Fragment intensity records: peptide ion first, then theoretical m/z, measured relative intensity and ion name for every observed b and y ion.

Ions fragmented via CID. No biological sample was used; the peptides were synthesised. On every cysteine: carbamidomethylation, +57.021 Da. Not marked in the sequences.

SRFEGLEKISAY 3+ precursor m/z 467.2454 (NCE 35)
mz 182.08 intensity 22 "y1"
mz 253.12 intensity 4 "y2"
mz 340.15 intensity 2 "y3"
mz 345.68 intensity 16 "b6^2"
mz 355.69 intensity 3 "y6^2"
mz 410.20 intensity 6 "b7^2"
mz 412.23 intensity 3 "y7^2"
mz 440.74 intensity 2 "y8^2"
mz 453.23 intensity 2 "y4"
mz 520.25 intensity 3 "b4"
mz 530.79 intensity 5 "b9^2"
mz 574.31 intensity 15 "b10^2"
mz 577.27 intensity 4 "b5"
mz 581.33 intensity 7 "y5"
mz 609.83 intensity 100 "b11^2"
mz 690.36 intensity 6 "b6"
mz 710.37 intensity 15 "y6"
mz 819.40 intensity 5 "b7"

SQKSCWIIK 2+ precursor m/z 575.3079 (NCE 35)
mz 216.10 intensity 18 "b2"
mz 260.20 intensity 11 "y2"
mz 280.18 intensity 2 "y4^2"
mz 344.19 intensity 4 "b3"
mz 373.28 intensity 4 "y3"
mz 389.17 intensity 1 "b6^2"
mz 431.22 intensity 11 "b4"
mz 445.71 intensity 3 "b7^2"
mz 467.76 intensity 60 "y7^2"
mz 502.26 intensity 3 "b8^2"
mz 531.79 intensity 6 "y8^2"
mz 559.36 intensity 10 "y4"
mz 591.26 intensity 3 "b5"
mz 719.39 intensity 17 "y5"
mz 777.33 intensity 7 "b6"
mz 806.42 intensity 100 "y6"
mz 890.42 intensity 19 "b7"
mz 934.52 intensity 66 "y7"
mz 1003.50 intensity 23 "b8"

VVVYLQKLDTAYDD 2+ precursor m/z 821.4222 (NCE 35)
mz 249.07 intensity 3 "y2"
mz 298.21 intensity 4 "b3"
mz 412.14 intensity 13 "y3"
mz 461.28 intensity 4 "b4"
mz 470.72 intensity 2 "y8^2"
mz 472.30 intensity 1 "b8^2"
mz 483.17 intensity 12 "y4"
mz 529.82 intensity 1 "b9^2"
mz 574.36 intensity 17 "b5"
mz 580.34 intensity 5 "b10^2"
mz 584.22 intensity 18 "y5"
mz 591.29 intensity 3 "y10^2"
mz 615.86 intensity 20 "b11^2"
mz 672.82 intensity 4 "y11^2"
mz 697.39 intensity 37 "b12^2"
mz 699.25 intensity 16 "y6"
mz 702.42 intensity 24 "b6"
mz 722.35 intensity 12 "y12^2"
mz 754.90 intensity 64 "b13^2"
mz 771.89 intensity 11 "y13^2"
mz 812.33 intensity 100 "y7"
mz 830.51 intensity 7 "b7"
mz 940.43 intensity 17 "y8"
mz 943.60 intensity 23 "b8"
mz 1058.62 intensity 32 "b9"
mz 1068.48 intensity 17 "y9"
mz 1159.67 intensity 19 "b10"
mz 1181.57 intensity 10 "y10"
mz 1230.71 intensity 41 "b11"
mz 1344.63 intensity 6 "y11"
mz 1393.77 intensity 10 "b12"
mz 1443.70 intensity 4 "y12"

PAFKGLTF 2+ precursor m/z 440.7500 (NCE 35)
mz 166.09 intensity 36 "y1"
mz 169.10 intensity 29 "b2"
mz 267.13 intensity 28 "y2"
mz 307.69 intensity 2 "b6^2"
mz 316.17 intensity 9 "b3"
mz 358.21 intensity 24 "b7^2"
mz 444.26 intensity 2 "b4"
mz 501.28 intensity 2 "b5"
mz 565.33 intensity 13 "y5"
mz 614.37 intensity 25 "b6"
mz 712.40 intensity 100 "y6"
mz 715.41 intensity 52 "b7"
mz 783.44 intensity 39 "y7"

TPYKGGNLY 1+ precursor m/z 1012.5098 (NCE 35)
mz 362.17 intensity 6 "b3"
mz 490.27 intensity 18 "b4"
mz 523.25 intensity 1 "y5"
mz 547.29 intensity 6 "b5"
mz 604.31 intensity 7 "b6"
mz 651.35 intensity 51 "y6"
mz 718.35 intensity 22 "b7"
mz 814.41 intensity 61 "y7"
mz 831.44 intensity 100 "b8"
mz 911.46 intensity 9 "y8"

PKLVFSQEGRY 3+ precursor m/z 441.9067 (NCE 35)
mz 182.08 intensity 9 "y1"
mz 219.66 intensity 3 "b4^2"
mz 226.15 intensity 8 "b2"
mz 262.63 intensity 2 "y4^2"
mz 293.19 intensity 8 "b5^2"
mz 326.66 intensity 17 "y5^2"
mz 336.71 intensity 6 "b6^2"
mz 338.18 intensity 8 "y2"
mz 339.24 intensity 6 "b3"
mz 370.17 intensity 24 "y6^2"
mz 395.20 intensity 69 "y3"
mz 400.74 intensity 19 "b7^2"
mz 465.26 intensity 16 "b8^2"
mz 493.77 intensity 3 "b9^2"
mz 524.25 intensity 100 "y4"
mz 549.78 intensity 10 "y9^2"
mz 571.82 intensity 17 "b10^2"
mz 585.38 intensity 28 "b5"
mz 613.83 intensity 13 "y10^2"
mz 652.30 intensity 26 "y5"
mz 672.41 intensity 14 "b6"
mz 739.34 intensity 12 "y6"
mz 800.47 intensity 4 "b7"
mz 886.41 intensity 2 "y7"

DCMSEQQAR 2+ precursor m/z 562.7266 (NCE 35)
mz 175.12 intensity 7 "y1"
mz 246.16 intensity 17 "y2"
mz 276.06 intensity 48 "b2"
mz 316.16 intensity 9 "y5^2"
mz 374.21 intensity 26 "y3"
mz 407.11 intensity 18 "b3"
mz 425.20 intensity 2 "y7^2"
mz 494.14 intensity 10 "b4"
mz 502.27 intensity 39 "y4"
mz 505.21 intensity 7 "y8^2"
mz 623.18 intensity 13 "b5"
mz 631.32 intensity 29 "y5"
mz 718.35 intensity 100 "y6"
mz 751.24 intensity 10 "b6"
mz 849.39 intensity 79 "y7"
mz 879.30 intensity 9 "b7"
mz 950.33 intensity 15 "b8"

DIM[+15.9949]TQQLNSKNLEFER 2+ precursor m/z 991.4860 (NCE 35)
mz 451.23 intensity 11 "y3"
mz 580.27 intensity 9 "y4"
mz 693.36 intensity 9 "y5"
mz 733.32 intensity 3 "b6"
mz 753.39 intensity 3 "y12^2"
mz 803.91 intensity 11 "y13^2"
mz 807.40 intensity 23 "y6"
mz 846.40 intensity 6 "b7"
mz 877.43 intensity 14 "y14^2"
mz 933.97 intensity 26 "y15^2"
mz 935.49 intensity 9 "y7"
mz 960.45 intensity 100 "b8"
mz 1022.53 intensity 14 "y8"
mz 1136.57 intensity 23 "y9"
mz 1249.65 intensity 20 "y10"
mz 1377.71 intensity 14 "y11"
mz 1505.77 intensity 3 "y12"
mz 1531.74 intensity 6 "b13"